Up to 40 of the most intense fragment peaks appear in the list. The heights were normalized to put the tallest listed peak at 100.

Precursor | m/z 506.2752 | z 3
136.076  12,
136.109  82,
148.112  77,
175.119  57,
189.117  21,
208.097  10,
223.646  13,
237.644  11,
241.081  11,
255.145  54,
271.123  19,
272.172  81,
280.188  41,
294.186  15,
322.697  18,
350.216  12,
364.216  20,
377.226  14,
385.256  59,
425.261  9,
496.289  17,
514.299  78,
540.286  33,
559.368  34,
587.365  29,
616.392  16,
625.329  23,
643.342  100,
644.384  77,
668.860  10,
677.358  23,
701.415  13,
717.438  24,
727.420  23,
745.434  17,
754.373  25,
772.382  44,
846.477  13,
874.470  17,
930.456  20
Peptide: [Dimethyl:2H(4)]-MRGPLGTEEELPR
Conf.: probable
Modified residues: a deuterated dimethyl label on the N-terminus
Calculated mass: 1515.8017 Da
Precursor mass error: +1.4 ppm
Matched intensity: 80%
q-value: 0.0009
Source protein: Chromodomain-helicase-DNA-binding protein 5 (Chd5, A2A8L1)
Protein positions: 1-13
Protein's organism: Mus musculus
Measured neutral mass: 1515.804 Da
Matched peaks:
  175.12 y1
  272.17 y2
  385.26 y3
  514.30 y4
  643.34 y5
  772.38 y6
  930.46 y8
  677.36 y12^2+
  377.23 b3
  189.12 b3^2+
  237.64 b4^2+
  587.37 b5
  294.19 b5^2+
  644.38 b6
  322.70 b6^2+
  745.43 b7
  874.47 b8
  255.15 y2-NH3
  496.29 y4-H2O
  625.33 y5-H2O
  754.37 y6-H2O
  727.42 b7-H2O
  364.22 b7-H2O^2+
  136.11 a1
  559.37 a5
  616.39 a6
  717.44 a7
  846.48 a8

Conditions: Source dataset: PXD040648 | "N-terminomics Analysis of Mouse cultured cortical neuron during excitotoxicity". The biological material was derived from Mus musculus. Recorded for this sample: strain: C57BL/6; material: primary cortical neurons (embryonic, 7 days in vitro); medium: neurobasal medium with B27; extract: N-terminal peptide enrichment (TAILS); fraction: fraction 2. The digest was prepared with trypsin. Recorded with HCD fragmentation (instrument: LTQ Orbitrap).